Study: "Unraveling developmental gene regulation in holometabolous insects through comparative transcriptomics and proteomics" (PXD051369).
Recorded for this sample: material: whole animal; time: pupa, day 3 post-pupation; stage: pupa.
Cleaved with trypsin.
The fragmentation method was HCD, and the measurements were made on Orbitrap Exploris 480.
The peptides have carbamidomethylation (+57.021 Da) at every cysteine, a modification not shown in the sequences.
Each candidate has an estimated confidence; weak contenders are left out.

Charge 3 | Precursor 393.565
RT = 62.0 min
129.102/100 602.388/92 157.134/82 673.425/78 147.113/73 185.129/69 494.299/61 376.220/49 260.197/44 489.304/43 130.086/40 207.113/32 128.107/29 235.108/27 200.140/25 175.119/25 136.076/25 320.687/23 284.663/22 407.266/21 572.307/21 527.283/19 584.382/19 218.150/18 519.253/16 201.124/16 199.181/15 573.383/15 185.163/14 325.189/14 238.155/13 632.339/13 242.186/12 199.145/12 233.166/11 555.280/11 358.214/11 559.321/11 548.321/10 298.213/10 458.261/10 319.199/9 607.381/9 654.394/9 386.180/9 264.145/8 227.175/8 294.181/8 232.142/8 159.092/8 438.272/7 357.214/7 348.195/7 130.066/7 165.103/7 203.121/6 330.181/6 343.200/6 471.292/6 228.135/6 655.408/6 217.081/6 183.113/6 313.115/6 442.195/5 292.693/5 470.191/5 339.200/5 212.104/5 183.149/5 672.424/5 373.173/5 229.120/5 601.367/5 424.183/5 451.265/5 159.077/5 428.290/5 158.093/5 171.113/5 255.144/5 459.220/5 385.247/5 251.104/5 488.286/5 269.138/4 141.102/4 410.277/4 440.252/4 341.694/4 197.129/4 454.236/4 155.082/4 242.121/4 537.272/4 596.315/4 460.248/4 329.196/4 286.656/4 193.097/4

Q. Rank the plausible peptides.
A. LKDTNISFLK - firm

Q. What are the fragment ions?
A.
147.113 → y1
260.197 → y2
407.266 → y3
494.299 → y4
607.381 → y5
242.186 → b2
357.214 → b3
458.261 → b4
572.307 → b5
286.656 → b5²⁺
343.200 → b6²⁺
460.248 → b8²⁺
129.102 → y1-H2O
130.086 → y1-NH3
339.200 → b3-H2O
440.252 → b4-H2O
555.280 → b5-NH3
330.181 → int. ISF-H2O
348.195 → int. ISF
459.220 → int. KDTN
Looks chimeric with: LALLGTAK, 2+, precursor 393.76. Ions: b2 185.129, y2 218.150, b3 298.213, y3 319.199, y4 376.220, y5 489.304, y6 602.388, y7 673.425